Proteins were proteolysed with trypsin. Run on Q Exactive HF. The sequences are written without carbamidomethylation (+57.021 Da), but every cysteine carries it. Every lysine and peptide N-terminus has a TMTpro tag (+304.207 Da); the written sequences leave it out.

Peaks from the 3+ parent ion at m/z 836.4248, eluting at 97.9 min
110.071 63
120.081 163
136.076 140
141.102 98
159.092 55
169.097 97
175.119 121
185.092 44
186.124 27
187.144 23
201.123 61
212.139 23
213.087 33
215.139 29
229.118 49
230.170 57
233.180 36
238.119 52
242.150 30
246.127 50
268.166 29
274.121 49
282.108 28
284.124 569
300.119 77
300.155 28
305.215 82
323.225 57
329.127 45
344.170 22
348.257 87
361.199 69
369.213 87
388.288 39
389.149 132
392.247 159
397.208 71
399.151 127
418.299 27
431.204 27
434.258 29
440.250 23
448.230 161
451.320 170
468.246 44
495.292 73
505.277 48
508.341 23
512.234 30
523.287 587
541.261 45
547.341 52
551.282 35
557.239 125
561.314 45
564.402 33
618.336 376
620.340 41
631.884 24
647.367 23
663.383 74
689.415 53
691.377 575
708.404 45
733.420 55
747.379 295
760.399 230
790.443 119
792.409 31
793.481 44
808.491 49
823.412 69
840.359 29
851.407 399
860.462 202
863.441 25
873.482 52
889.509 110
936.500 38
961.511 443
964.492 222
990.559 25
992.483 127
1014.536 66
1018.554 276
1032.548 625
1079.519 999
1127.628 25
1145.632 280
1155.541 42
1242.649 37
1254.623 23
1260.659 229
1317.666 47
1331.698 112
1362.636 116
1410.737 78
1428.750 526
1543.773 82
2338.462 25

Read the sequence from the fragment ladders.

The precursor ion at m/z 836.4248 carries charge 3+, so its neutral mass is 2506.253 Da.

y series (read from the C-terminus; start 19.018, water plus a proton):
y1 175.119: +156.101 = R
y2 361.199: +186.080 = W
y3 448.230: +87.031 = S
y4 561.314: +113.084 = L/I
y5 618.336: +57.022 = G
y6 747.379: +129.043 = E
y7 860.462: +113.083 = L/I
y8 961.511: +101.049 = T
y9 1032.548: +71.037 = A
y10 1145.632: +113.084 = L/I
y11 1260.659: +115.027 = D
y12 1331.698: +71.039 = A
y13 1428.750: +97.052 = P
y14 1543.773: +115.023 = D
Gap from the last y ion to MH+: 963.49 = residues not identified by this step

b series, read from the N-terminus, starting from a proton (1.007):
b1 392.247: +391.240 = S with the terminal +304.21
b2 523.287: +131.040 = M
b3 620.340: +97.053 = P
b4 691.377: +71.037 = A
b5 851.407: +160.030 = C(+57.02)
b6 964.492: +113.085 = L/I
b7 1079.519: +115.027 = D
b? 1362.636: +283.117 = a gap, perhaps P + W

So the match is SMPACLDPADIATLEGISWR, and its mass works out to 2506.252 Da. Caveat: nothing in these steps tells L from I.

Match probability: 0.99
Annotation: 141.102 int PA-CO, 159.092 imm(W), 169.097 int PA, 175.119 y1, 185.092 int DP-CO, 187.144 int TL-CO, 201.123 int IS, 213.087 int DP, 215.139 int TL, 229.118 int LD, 246.127 int CL-CO, 274.121 int CL, 284.124 int DPA, 300.155 int ADI, 305.215 intact tag, 329.127 int PAC, 344.170 y2-NH3, 361.199 y2, 389.149 int CLD, 392.247 b1, 397.208 int LDPA, 399.151 int DPAD, 431.204 y3-NH3, 448.230 y3, 468.246 int PADIA, 495.292 a2, 505.277 b2-H2O, 523.287 b2, 557.239 int PACLD, 561.314 y4, 618.336 y5, 620.340 b3, 663.383 a4, 691.377 b4, 747.379 y6, 823.412 a5, 851.407 b5, 860.462 y7, 936.500 a6, 961.511 y8, 964.492 b6, 1014.536 y9-H2O, 1032.548 y9, 1079.519 b7, 1127.628 y10-H2O, 1145.632 y10, 1242.649 y11-H2O, 1260.659 y11, 1331.698 y12, 1362.636 b10, 1410.737 y13-H2O, 1428.750 y13, 1543.773 y14